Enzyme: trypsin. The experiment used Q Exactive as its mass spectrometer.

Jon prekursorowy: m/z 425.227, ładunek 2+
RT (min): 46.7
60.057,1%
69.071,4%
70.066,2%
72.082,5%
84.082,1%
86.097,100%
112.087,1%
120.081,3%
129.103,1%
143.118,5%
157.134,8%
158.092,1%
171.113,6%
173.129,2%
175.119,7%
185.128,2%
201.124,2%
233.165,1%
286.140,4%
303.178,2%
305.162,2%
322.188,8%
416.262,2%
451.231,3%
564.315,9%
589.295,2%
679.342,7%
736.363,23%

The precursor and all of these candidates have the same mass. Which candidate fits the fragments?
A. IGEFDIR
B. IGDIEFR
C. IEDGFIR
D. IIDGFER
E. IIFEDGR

B, i.e. IGDIEFR. Totals of matched b and y ions: 4 for A, 8 for B, 2 for C, 3 for D and 2 for E.

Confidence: very strong, 99%
Matched peaks: 175.119 [y1], 322.188 [y2], 451.231 [y3], 564.315 [y4], 679.342 [y5], 736.363 [y6], 171.113 [b2], 286.140 [b3], 158.092 [y1-NH3], 305.162 [y2-NH3], 143.118 [a2], 86.097 [immonium L/I], 112.087 [immonium R-NH3], 120.081 [immonium F]